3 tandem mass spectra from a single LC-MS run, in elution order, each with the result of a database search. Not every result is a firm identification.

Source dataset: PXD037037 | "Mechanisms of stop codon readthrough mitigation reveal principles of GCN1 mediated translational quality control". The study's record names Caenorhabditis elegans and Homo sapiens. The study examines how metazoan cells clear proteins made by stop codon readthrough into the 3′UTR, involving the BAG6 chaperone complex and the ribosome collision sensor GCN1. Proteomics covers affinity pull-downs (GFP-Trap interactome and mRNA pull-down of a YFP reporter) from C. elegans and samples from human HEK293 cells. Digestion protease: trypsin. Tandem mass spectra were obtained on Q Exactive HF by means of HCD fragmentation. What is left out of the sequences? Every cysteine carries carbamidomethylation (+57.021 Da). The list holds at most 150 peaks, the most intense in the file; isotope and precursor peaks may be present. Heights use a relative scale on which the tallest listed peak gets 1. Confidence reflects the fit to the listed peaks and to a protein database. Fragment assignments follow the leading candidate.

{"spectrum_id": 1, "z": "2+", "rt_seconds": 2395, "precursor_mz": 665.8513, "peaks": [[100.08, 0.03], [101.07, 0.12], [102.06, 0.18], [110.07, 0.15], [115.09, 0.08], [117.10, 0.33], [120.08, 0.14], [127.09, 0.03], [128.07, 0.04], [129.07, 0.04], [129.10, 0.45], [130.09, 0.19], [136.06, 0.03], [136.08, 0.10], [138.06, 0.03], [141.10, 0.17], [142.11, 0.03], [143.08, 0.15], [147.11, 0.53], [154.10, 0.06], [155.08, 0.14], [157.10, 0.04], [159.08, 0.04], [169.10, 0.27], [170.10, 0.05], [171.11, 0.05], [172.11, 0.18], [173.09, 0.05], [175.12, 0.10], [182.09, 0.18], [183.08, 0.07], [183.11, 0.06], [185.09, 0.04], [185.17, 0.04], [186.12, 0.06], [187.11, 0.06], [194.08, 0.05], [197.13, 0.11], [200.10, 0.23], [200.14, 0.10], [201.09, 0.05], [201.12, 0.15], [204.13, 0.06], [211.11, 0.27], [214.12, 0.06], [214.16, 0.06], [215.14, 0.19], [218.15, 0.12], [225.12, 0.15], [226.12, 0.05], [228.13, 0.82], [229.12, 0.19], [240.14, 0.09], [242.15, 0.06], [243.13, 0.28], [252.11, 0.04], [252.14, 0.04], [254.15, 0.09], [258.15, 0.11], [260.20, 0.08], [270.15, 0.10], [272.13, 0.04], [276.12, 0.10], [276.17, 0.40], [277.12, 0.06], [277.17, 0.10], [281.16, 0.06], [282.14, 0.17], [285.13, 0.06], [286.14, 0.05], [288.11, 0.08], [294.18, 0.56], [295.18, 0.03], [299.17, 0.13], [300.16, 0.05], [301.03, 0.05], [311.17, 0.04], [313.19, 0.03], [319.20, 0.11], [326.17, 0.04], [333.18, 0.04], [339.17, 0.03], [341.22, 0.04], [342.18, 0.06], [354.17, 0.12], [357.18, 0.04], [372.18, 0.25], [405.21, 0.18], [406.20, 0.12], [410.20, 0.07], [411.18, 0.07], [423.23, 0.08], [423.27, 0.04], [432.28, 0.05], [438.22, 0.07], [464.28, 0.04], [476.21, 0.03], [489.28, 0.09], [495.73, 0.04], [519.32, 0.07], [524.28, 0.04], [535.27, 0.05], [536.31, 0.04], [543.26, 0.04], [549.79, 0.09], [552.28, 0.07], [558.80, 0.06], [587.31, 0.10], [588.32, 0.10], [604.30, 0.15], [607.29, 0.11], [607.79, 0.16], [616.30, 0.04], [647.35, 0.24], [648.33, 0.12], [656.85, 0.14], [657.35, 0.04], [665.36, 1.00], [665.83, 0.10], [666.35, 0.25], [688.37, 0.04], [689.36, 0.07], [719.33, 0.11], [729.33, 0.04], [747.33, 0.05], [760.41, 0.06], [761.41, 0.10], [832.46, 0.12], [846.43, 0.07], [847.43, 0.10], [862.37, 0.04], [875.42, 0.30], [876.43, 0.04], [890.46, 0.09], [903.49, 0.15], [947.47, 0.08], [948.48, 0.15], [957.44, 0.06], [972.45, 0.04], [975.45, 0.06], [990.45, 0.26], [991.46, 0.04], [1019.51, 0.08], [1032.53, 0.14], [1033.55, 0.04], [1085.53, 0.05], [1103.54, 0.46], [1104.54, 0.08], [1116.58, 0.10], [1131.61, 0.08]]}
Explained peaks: 101.07: a1; 102.06: imm E; 129.10: y1-H2O; 130.09: y1-NH3; 147.11: y1; 172.11: a2; 182.09: b2-H2O; 183.08: b2-NH3; 200.10: b2; 200.14: y2-H2O; 201.12: y2-NH3; 218.15: y2; 281.16: b3-H2O; 282.14: b3-NH3; 299.17: b3; 300.16: int(AVE); 319.20: y3; 410.20: b4-H2O; 411.18: b4-NH3; 432.28: y4; 519.32: y5; 552.28: b6-H2O; 656.85: prec-H2O++; 761.41: y7; 832.46: y8; 903.49: y9; 1032.53: y10; 1131.61: y11
Sequence: QAVEAANQSLTAK
P(correct): 99%
Precursor error: -0.6 ppm
Intensity explained: 23%
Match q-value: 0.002
Source protein: Ubiquinone biosynthesis O-methyltransferase, mitochondrial (coq-3, O18235)
Position in protein: 108-120
Observed mass: 1329.688 Da

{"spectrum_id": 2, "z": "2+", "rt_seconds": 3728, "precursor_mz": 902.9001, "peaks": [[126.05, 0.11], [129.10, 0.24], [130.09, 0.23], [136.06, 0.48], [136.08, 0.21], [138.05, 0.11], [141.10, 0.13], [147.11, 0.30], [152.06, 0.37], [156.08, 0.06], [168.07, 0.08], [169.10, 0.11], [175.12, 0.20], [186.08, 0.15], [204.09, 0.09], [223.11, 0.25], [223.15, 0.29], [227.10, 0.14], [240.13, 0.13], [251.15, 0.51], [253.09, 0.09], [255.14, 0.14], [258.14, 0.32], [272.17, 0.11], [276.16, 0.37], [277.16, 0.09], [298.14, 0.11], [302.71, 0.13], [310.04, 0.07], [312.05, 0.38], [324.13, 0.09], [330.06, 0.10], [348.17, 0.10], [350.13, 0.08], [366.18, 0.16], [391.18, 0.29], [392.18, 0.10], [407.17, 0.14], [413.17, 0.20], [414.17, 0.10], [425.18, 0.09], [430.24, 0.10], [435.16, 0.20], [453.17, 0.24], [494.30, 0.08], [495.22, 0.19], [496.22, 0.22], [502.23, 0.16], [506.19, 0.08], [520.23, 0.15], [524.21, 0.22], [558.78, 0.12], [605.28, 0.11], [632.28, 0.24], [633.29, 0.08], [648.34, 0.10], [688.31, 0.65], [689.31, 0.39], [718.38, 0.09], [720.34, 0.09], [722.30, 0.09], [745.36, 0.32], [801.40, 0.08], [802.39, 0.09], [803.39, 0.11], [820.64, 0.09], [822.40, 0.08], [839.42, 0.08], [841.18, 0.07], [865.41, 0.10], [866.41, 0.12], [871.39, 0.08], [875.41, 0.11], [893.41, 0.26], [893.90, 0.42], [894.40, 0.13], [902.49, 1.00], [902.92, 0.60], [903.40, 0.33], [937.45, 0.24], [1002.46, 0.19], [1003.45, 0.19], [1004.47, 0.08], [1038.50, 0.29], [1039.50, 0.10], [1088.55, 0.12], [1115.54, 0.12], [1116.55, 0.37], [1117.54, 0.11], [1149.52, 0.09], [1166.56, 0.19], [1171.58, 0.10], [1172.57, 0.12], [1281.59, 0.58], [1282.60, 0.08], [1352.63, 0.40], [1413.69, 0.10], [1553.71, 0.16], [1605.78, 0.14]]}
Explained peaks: 175.12: y1; 255.14: y2-NH3; 272.17: y2; 324.13: int(ADH); 425.18: a4; 430.24: y4; 435.16: b4-H2O; 453.17: b4; 506.19: b5-H2O; 524.21: b5; 648.34: y6; 893.90: prec-H2O++; 894.40: prec-H2O++ isotope; 937.45: y9; 1038.50: y10; 1039.50: y10 isotope; 1149.52: y11-NH3; 1166.56: y11; 1281.59: y12; 1282.60: y12 isotope; 1352.63: y13
Sequence: EADHAN[+0.9840]QTGMTAFGTPR
P(correct): 95%
Precursor error: +0.6 ppm
Intensity explained: 22%
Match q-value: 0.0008
Source protein: Calponin-like protein OV9M (clik-1, Q23050)
Position in protein: 379-395
Observed mass: 1803.786 Da

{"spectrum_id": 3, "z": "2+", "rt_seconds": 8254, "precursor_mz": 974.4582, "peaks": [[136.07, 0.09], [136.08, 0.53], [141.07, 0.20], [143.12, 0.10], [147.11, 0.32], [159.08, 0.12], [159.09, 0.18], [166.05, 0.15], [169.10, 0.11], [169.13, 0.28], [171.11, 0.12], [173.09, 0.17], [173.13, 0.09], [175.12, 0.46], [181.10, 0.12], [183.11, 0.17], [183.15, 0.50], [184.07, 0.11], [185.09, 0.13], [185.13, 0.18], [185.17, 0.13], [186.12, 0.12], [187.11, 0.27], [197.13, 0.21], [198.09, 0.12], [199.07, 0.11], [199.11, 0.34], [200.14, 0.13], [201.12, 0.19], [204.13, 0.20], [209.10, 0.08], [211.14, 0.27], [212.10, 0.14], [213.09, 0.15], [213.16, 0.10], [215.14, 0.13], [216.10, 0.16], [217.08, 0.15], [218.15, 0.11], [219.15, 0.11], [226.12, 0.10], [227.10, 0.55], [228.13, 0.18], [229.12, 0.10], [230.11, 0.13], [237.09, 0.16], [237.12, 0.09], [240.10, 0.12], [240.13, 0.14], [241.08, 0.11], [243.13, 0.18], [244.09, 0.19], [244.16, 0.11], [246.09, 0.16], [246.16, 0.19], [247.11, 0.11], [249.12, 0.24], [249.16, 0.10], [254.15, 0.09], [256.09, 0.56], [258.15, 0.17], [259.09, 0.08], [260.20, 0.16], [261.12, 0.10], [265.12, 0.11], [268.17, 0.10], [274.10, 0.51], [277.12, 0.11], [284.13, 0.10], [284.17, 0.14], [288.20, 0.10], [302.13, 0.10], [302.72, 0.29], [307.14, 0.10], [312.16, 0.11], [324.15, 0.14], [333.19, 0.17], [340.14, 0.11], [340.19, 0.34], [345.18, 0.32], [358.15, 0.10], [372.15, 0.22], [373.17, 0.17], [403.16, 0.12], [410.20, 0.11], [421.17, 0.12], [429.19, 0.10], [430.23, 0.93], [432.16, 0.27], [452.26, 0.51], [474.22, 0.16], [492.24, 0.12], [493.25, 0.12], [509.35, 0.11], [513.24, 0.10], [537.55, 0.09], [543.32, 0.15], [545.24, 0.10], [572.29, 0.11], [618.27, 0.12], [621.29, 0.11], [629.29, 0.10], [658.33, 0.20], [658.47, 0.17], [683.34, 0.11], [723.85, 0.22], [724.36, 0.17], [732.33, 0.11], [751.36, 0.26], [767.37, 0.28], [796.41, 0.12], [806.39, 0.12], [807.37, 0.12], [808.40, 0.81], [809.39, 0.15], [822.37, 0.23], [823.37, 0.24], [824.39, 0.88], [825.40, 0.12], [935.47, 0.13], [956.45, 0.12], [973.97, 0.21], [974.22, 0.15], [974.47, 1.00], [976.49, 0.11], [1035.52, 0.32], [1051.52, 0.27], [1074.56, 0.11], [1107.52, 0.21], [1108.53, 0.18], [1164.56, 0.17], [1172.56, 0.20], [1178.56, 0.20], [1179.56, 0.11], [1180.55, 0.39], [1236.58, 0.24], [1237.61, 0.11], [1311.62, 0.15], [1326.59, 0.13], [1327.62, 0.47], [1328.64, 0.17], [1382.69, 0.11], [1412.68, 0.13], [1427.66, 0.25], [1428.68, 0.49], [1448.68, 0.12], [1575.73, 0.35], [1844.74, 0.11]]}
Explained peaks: 136.08: imm Y; 141.07: b2-H2O; 159.08: b2; 175.12: y1; 246.16: y2; 256.09: b3-H2O; 274.10: b3; 333.19: y3; 345.18: a4; 373.17: b4; 621.29: b6; 767.37: y7; 806.39: y8-H2O; 807.37: y8-NH3; 824.39: y8; 1051.52: y10; 1107.52: b10-NH3; 1108.53: b10-NH3 isotope; 1180.55: y11; 1327.62: y12; 1428.68: y13; 1575.73: y14
Sequence: GTDVFTFENIGP[+15.9949]GTYSAR
P(correct): 70%
Observed mass: 1946.902 Da